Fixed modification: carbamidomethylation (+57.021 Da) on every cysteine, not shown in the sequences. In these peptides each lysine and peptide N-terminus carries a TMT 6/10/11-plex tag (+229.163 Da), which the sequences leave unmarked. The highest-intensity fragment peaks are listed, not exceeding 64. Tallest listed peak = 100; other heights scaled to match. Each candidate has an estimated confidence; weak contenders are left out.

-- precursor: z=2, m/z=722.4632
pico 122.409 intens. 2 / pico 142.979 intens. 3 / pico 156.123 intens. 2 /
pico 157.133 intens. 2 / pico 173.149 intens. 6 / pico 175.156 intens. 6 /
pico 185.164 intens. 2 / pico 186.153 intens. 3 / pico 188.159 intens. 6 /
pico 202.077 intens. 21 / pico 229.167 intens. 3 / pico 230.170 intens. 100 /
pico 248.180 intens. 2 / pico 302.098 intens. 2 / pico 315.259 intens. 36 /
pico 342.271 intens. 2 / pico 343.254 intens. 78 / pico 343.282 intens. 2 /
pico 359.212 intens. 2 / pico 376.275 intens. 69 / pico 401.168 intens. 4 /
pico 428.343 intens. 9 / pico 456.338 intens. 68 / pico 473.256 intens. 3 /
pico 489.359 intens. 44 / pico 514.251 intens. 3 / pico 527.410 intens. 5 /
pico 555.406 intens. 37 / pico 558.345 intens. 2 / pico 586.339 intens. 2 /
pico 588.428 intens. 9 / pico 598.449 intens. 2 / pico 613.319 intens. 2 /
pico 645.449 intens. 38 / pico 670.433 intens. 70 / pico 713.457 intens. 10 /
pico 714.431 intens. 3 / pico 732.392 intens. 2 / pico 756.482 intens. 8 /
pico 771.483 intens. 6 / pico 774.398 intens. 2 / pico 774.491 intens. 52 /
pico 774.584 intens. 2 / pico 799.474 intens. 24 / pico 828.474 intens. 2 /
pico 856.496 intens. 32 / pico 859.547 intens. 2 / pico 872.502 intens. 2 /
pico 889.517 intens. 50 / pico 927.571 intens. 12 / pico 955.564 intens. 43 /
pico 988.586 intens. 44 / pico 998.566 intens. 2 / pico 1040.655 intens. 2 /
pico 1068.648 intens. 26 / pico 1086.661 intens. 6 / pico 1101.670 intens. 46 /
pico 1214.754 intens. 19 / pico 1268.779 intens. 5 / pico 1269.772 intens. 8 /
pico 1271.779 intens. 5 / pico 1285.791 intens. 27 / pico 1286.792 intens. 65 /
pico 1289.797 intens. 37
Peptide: LLVDEGVIK (low); or LIVDEGVIK (low)
The I/L forms fit the peaks equally well.
Ion assignments (first sequence):
mz,ion
376.275,y1
489.359,y2
588.428,y3
645.449,y4
774.491,y5
889.517,y6
988.586,y7
1101.670,y8
343.254,b1
456.338,b2
555.406,b3
670.433,b4
799.474,b5
856.496,b6
955.564,b7
1068.648,b8
756.482,y5-H2O
315.259,a1
428.343,a2
527.410,a3
771.483,a5
927.571,a7
1040.655,a8
713.457,prec-H2O++
302.098,internal-DEG
401.168,internal-VDEG
230.170,intact tag

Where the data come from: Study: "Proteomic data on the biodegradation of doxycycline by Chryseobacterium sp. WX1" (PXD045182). Organism: Chryseobacterium sp. P567. Sample conditions: strain: WX1; material: cells; time: 24 h; medium: doxycycline degradation medium. The proteins were cleaved with trypsin. Instrument: Orbitrap Exploris 480 (fragmentation by HCD).